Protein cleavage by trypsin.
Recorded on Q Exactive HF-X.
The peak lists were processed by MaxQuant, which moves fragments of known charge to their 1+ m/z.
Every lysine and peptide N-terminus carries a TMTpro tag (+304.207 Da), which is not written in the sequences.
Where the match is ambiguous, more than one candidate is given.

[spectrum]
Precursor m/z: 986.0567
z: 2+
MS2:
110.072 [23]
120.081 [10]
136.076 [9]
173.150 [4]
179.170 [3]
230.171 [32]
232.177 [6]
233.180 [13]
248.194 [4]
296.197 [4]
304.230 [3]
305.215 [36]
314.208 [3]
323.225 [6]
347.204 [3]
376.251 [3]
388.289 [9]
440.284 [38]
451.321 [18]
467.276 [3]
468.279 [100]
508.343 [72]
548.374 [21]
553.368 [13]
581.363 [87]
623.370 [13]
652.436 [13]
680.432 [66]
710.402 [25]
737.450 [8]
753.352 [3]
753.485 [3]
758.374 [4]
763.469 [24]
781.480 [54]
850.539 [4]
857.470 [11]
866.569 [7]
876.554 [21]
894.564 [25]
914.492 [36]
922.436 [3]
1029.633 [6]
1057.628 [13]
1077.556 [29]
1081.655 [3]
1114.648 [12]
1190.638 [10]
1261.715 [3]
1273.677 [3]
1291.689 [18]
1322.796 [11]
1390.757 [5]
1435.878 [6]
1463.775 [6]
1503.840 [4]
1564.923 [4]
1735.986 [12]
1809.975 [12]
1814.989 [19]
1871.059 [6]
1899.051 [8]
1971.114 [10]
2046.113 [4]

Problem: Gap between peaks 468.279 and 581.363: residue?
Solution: Gap 113.084: leucine or isoleucine (L/I), residue mass 113.084.

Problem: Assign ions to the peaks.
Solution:
120.081 → imm. F
136.076 → imm. Y
296.197 → int(LVT-H2O)
305.215 → cleaved tag
314.208 → int(LVT)
440.284 → a1
451.321 → y1
468.279 → b1
508.343 → y2
553.368 → a2
581.363 → b2
623.370 → y3
652.436 → a3
680.432 → b3
710.402 → y4
753.485 → a4
763.469 → b4-H2O
781.480 → b4
857.470 → y5
866.569 → a5
876.554 → b5-H2O
894.564 → b5
914.492 → y6
1029.633 → a6
1057.628 → b6
1077.556 → y7
1114.648 → b7
1190.638 → y8
1261.715 → b8
1273.677 → y9-H2O
1291.689 → y9
1390.757 → y10
1463.775 → b10
1503.840 → y11
1971.114 → p

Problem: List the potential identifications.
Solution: YLVTLYGFSDGK (prob. 99%)

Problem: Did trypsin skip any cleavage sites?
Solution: No, none.

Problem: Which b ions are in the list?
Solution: b1, b2, b3, b4, b5, b6, b7, b8 and b10.

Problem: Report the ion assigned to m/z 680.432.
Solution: At m/z 680.432: b3, corresponding to the first 3 residues (YLV), charge 1+.